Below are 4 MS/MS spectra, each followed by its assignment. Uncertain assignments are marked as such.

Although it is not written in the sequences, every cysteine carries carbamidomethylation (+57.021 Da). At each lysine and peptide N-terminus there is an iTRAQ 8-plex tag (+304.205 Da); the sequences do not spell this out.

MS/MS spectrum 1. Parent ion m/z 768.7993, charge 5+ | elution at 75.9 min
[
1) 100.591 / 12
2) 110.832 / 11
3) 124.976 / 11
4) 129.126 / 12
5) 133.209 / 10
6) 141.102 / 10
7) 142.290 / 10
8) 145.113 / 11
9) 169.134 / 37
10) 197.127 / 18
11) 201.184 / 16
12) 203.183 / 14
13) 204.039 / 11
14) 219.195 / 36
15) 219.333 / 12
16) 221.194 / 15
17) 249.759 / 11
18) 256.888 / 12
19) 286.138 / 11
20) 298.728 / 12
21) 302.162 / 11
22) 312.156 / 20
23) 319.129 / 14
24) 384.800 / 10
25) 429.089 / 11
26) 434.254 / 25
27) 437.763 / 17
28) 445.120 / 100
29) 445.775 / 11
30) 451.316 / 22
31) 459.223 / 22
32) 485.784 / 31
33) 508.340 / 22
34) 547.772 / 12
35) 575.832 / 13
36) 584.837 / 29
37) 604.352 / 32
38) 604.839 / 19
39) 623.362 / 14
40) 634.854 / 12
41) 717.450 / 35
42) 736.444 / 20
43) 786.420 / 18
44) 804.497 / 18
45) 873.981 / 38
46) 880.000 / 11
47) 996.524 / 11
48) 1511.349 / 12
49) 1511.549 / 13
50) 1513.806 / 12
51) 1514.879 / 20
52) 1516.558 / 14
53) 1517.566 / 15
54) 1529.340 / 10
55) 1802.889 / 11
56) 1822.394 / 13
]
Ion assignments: 717.450 [b4+] | 604.352 [b3+] | 485.784 [y6++] | 584.837 [y8++] | 434.254 [b1+] | 508.340 [y2+] | 451.316 [y1+] | 736.444 [y4+] | 804.497 [b5+] | 623.362 [y3+] | 575.832 [y8-H2O++] | 286.138 [internal LDG]
Peptide: EGLLSM[+15.9949]ANAGPNTN[+0.9840]GSQFFITTVPTPHLDGK [uncertain]; EGLLSM[+15.9949]AN[+0.9840]AGPNTNGSQFFITTVPTPHLDGK [outside chance]; EGLLSM[+15.9949]ANAGPN[+0.9840]TNGSQFFITTVPTPHLDGK [outside chance]
Neutral mass: 3838.960 Da

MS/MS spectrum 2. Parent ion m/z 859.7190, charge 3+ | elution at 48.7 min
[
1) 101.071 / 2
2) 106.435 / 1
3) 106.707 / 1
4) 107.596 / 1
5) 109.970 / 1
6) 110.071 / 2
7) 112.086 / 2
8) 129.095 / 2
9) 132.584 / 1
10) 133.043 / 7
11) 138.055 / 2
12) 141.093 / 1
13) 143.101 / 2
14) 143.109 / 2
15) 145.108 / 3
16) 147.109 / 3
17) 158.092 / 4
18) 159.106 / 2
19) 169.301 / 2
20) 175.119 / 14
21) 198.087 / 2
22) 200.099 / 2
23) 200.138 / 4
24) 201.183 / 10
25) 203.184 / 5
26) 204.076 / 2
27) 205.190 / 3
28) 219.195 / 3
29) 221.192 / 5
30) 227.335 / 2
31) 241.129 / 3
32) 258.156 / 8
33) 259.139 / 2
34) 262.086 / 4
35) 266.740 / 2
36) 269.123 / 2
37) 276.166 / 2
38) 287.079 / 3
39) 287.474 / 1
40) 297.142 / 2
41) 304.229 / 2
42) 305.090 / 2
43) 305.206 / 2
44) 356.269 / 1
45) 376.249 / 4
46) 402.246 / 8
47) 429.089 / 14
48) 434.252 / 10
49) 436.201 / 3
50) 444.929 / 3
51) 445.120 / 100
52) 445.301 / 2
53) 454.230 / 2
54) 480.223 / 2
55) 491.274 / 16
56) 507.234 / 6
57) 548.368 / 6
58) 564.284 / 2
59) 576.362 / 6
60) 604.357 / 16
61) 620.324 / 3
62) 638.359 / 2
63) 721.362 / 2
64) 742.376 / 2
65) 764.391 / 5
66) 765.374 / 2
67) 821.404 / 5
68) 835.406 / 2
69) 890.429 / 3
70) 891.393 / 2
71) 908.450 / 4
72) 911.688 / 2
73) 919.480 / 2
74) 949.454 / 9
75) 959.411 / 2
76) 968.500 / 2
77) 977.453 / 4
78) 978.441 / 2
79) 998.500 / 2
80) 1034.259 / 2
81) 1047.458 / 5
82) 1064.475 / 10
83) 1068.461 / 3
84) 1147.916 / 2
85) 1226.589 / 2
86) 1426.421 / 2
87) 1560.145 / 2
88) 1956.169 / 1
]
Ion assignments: 491.274 [b2+] | 604.357 [b3+] | 175.119 [y1+] | 434.252 [b1+] | 1064.475 [y10+] | 949.454 [y9+] | 258.156 [y2-H2O+] | 133.043 [imm(C(cam))] | 507.234 [y4+] | 576.362 [a3+] | 821.404 [b5+] | 764.391 [b4+] | 1047.458 [y10-NH3+] | 908.450 [b6+] | 158.092 [y1-NH3+] | 620.324 [y5+] | 287.079 [internal CGS-H2O] | 890.429 [b6-H2O+] | 436.201 [y3+] | 1068.461 [b7+] | 305.206 [whole tag] | 112.086 [imm(R-NH3)] | 721.362 [y6+] | 259.139 [y2-NH3+] | 276.166 [y2+] | 835.406 [y7+] | 305.090 [internal CGS]
Peptide: EGICGSCAM[+15.9949]NIN[+0.9840]GGNTLACTR [probable]
PTMs: oxidation on M9 and deamidation on N12; Molecular formula: C93[13C]7H169N32[15N]O38S4; Calculated monoisotopic mass: 2576.1394 Da; Precursor error: -1.7 ppm; Share of listed intensity explained: 37%; Neutral mass: 2576.135 Da; Order taken from the database: A8-I11

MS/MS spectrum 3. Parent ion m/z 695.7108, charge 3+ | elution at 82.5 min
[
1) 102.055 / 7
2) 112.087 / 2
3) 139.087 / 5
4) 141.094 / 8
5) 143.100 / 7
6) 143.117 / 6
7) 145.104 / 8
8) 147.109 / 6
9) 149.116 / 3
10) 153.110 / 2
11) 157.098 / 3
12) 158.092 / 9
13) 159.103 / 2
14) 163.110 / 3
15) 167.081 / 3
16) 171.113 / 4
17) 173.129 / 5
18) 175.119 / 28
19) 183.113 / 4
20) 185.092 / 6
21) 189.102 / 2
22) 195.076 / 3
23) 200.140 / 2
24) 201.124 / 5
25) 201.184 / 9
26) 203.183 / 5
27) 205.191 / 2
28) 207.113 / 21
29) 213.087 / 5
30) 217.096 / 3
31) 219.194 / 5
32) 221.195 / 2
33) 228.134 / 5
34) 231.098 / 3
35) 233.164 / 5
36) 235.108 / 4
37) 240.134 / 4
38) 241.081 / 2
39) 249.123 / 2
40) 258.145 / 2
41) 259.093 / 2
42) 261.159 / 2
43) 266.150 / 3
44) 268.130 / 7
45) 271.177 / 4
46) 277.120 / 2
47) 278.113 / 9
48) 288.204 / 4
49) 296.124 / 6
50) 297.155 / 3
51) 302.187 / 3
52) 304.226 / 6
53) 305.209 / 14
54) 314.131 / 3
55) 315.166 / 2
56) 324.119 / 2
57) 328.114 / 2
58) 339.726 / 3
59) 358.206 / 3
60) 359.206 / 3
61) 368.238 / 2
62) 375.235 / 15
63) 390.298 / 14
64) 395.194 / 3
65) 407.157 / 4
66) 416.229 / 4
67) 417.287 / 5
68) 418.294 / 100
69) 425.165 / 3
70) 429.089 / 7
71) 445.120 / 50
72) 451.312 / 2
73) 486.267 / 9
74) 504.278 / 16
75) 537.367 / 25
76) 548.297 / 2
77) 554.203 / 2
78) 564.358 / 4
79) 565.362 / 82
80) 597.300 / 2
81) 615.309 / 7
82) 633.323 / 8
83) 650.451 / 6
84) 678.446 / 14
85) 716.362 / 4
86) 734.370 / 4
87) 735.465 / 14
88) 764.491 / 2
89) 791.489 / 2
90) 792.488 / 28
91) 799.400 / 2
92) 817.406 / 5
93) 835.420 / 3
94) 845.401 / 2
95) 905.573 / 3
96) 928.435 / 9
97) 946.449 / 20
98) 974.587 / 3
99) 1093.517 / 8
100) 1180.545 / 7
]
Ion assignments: none
Peptide: unknown
Neutral mass: 2084.111 Da

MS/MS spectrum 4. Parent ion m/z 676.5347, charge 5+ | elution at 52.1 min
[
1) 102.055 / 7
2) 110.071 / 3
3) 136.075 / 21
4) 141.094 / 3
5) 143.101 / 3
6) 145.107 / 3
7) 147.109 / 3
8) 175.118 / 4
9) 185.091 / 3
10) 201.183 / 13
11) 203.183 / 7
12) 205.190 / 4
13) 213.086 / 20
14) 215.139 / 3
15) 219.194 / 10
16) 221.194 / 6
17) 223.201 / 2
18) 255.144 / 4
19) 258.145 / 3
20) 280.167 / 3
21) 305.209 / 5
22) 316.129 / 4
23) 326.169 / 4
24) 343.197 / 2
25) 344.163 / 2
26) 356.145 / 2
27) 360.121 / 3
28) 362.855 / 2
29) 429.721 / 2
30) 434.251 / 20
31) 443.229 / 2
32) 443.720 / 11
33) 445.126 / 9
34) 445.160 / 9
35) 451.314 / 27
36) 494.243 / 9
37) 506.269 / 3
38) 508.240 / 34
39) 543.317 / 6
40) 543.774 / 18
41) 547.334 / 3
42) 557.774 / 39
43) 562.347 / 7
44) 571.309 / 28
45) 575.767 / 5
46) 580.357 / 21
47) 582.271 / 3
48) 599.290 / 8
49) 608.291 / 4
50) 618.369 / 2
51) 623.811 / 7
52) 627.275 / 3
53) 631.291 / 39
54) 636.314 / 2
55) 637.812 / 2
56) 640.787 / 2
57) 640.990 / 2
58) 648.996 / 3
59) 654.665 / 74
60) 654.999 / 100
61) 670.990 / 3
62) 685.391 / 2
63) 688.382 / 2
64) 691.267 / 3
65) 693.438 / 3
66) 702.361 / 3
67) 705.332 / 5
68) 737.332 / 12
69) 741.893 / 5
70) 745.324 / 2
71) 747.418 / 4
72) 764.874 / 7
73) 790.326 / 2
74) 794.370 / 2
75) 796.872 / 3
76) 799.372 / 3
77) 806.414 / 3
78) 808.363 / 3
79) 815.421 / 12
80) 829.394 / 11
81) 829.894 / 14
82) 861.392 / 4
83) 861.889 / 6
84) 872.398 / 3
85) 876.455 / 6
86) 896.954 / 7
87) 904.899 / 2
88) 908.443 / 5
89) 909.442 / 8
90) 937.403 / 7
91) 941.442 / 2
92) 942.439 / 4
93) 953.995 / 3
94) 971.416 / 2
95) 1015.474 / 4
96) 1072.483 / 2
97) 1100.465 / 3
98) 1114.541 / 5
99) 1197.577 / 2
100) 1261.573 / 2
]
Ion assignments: 557.774 [b6++] | 631.291 [b7++] | 508.240 [b5++] | 571.309 [b2+] | 451.314 [y1+] | 136.075 [imm(Y)] | 580.357 [y2+] | 434.251 [b1+] | 815.421 [y10++] | 737.332 [b9++] | 443.720 [b4++] | 562.347 [y2-H2O+] | 896.954 [y11++] | 102.055 [imm(E)] | 543.317 [a2+] | 741.893 [y9++] | 1114.541 [b6+] | 305.209 [whole tag] | 1015.474 [b5+] | 326.169 [internal PDL] | 691.267 [internal PW[+31.9898]EVM[+15.9949]] | 582.271 [internal FYRD] | 693.438 [y3+] | 360.121 [internal M[+15.9949]PD] | 799.372 [internal PDLYFY] | 110.071 [imm(H)] | 806.414 [y10-H2O++] | 1261.573 [b7+] | 1197.577 [b7-CH4SO+] | 356.145 [internal PEE] | 344.163 [internal VM[+15.9949]P]
Peptide: EHPW[+31.9898]EVM[+15.9949]PDLYFYRDPEEIEK [probable]
PTMs: dioxidation on W4 and oxidation on M7; Molecular formula: C140[13C]14H224N34[15N]2O47S; Calculated monoisotopic mass: 3377.6376 Da; Precursor error: -0.1 ppm; Share of listed intensity explained: 41%; Neutral mass: 3377.637 Da; Order taken from the database: P3-W4, P8-D9, Y13-E18

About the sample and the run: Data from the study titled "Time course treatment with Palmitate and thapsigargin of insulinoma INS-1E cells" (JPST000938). Species sampled: Rattus rattus. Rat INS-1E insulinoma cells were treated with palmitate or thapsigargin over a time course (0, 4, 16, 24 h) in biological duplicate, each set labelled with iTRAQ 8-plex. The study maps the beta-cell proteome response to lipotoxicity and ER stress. Protease used: trypsin. Fragmentation was carried out by HCD, with LTQ Orbitrap Velos as the instrument.